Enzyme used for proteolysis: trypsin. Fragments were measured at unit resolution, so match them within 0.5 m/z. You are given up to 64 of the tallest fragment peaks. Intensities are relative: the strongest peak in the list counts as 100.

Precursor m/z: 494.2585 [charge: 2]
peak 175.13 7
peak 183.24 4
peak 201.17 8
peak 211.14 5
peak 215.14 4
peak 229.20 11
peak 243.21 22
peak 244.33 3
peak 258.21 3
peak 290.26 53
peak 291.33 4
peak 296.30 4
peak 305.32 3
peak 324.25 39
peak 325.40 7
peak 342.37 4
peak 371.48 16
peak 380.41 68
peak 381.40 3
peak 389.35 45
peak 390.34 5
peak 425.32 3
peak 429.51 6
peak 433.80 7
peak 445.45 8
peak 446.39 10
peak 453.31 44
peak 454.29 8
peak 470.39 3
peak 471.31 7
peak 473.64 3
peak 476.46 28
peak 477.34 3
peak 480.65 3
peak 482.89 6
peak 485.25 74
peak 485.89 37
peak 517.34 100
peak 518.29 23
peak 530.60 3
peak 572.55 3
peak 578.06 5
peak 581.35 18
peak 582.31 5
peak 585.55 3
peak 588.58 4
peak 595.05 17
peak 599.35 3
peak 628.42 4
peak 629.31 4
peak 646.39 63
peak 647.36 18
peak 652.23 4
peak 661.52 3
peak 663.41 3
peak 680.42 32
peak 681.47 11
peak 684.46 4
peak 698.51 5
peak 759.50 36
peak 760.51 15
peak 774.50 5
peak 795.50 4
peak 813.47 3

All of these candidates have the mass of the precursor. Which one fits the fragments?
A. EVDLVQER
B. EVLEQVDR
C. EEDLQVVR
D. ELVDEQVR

EVLEQVDR (B). A count of matched b and y ions gives 7 for A, 14 for B, 3 for C and 6 for D.

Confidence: 99%
Labelled peaks: y_1 175.13, a_2 201.17, b_2-H2O 211.14, b_2 229.20, y_2 290.26, b_3 342.37, y_6 2+ 380.41, y_3 389.35, y_3 M+1 390.34, b_4-H2O 453.31, b_4-H2O M+1 454.29, b_4 471.31, precursor-H2O 2+ 485.25, y_4 517.34, y_4 M+1 518.29, b_5-H2O 581.35, b_5 599.35, y_5-H2O 628.42, y_5 646.39, y_5 M+1 647.36, b_6-H2O 680.42, b_6 698.51, y_6 759.50, y_6 M+1 760.51, b_7-H2O 795.50, b_7 813.47